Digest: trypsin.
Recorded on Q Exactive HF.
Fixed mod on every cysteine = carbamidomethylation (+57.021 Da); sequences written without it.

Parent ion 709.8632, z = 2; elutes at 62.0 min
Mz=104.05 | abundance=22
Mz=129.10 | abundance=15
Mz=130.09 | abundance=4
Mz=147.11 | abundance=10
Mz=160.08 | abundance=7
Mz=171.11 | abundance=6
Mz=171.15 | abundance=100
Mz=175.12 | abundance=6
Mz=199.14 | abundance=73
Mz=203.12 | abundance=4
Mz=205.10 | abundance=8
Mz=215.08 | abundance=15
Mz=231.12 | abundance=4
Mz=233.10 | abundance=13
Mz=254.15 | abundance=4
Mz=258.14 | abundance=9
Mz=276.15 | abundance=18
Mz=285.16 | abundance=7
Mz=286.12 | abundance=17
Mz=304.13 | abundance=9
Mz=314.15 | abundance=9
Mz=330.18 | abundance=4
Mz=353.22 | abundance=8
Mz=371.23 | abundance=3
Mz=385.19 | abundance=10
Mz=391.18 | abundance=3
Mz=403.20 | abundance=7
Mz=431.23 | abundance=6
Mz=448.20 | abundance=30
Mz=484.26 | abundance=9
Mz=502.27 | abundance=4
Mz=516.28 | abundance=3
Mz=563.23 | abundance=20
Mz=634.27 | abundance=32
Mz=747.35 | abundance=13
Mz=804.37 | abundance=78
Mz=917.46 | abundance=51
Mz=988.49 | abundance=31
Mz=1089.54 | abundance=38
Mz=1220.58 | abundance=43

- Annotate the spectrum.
  - y1, 147.11
- y2, 276.15
- y3, 391.18
- y4, 448.20
- y5, 563.23
- y6, 634.27
- y7, 747.35
- y8, 804.37
- y9, 917.46
- y10, 988.49
- y11, 1089.54
- y12, 1220.58
- b2, 199.14
- b3, 330.18
- b4, 431.23
- b5, 502.27
- y1-H2O, 129.10
- y1-NH3, 130.09
- y2-H2O, 258.14
- b5-H2O, 484.26
- a2, 171.15
- int LG, 171.11
- int VM-CO, 203.12
- int MT-CO, 205.10
- int MT-H2O, 215.08
- int VM, 231.12
- int MT, 233.10
- int MTA-H2O, 286.12
- int MTA, 304.13
- int VMTA, 403.20
- Imm-M, 104.05

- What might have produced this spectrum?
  {"VVMTALGLADGDEK": 0.99}

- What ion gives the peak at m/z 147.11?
  It is y1 at m/z 147.11: the last residue (K), charge 1+.

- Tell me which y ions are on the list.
  y1, y2, y3, y4, y5, y6, y7, y8, y9, y10, y11 and y12.

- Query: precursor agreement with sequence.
  The theoretical m/z is 709.8634, which gives an error of -0.3 ppm.

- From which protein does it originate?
  Ribonucleoside-diphosphate reductase (nrdE, A0AAJ5VEI5, Microbacterium maritypicum), residues 132 to 145 (not unique: other genes encoding it, 1).